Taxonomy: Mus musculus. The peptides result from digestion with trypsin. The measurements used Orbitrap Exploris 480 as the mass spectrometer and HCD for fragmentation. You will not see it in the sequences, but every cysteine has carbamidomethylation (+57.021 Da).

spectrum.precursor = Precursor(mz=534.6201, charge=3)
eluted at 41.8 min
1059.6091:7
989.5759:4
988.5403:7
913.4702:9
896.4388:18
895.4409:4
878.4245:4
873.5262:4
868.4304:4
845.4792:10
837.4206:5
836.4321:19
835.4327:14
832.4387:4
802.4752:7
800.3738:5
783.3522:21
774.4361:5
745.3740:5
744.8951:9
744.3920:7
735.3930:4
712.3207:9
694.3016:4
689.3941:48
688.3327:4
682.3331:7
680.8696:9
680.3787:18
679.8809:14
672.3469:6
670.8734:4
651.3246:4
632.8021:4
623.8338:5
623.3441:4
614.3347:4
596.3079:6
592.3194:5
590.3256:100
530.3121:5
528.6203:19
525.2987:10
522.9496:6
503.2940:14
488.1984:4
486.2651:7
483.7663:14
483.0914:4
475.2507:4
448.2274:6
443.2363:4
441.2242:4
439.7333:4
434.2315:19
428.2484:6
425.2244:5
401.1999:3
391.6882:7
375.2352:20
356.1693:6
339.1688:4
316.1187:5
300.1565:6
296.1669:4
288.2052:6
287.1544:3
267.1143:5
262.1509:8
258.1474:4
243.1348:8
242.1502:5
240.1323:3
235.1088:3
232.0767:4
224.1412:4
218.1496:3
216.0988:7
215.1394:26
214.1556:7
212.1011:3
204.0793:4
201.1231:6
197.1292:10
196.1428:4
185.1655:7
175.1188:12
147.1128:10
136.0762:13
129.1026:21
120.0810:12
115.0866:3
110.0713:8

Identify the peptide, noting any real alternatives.
QLDEKDALVSQLSR
Chance of being right: 99%

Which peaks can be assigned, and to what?
175.1188 is y(1); 262.1509 is y(2); 375.2352 is y(3); 503.2940 is y(4); 590.3256 is y(5); 689.3941 is y(6); 802.4752 is y(7); 988.5403 is y(9); 623.3441 is y(11)++; 242.1502 is b(2); 800.3738 is b(7); 913.4702 is b(8); 486.2651 is y(4)-NH3; 287.1544 is y(5)-NH3++; 614.3347 is y(11)-H2O++; 672.3469 is y(12)-NH3++; 224.1412 is b(2)-H2O; 339.1688 is b(3)-H2O; 596.3079 is b(5)-H2O; 712.3207 is b(6)-NH3; 356.1693 is b(6)-H2O++; 783.3522 is b(7)-NH3; 391.6882 is b(7)-H2O++; 896.4388 is b(8)-NH3; 448.2274 is b(8)-H2O++; 214.1556 is a(2); 528.6203 is p-H2O+++; 201.1231 is internal LS; 216.0988 is internal SQ; 240.1323 is internal EK-H2O; 258.1474 is internal EK; 300.1565 is internal DAL; 428.2484 is internal KDAL; 488.1984 is internal DEKD

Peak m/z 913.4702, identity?
m/z 913.4702 = b(8); the first 8 residues (QLDEKDAL), charge 1+.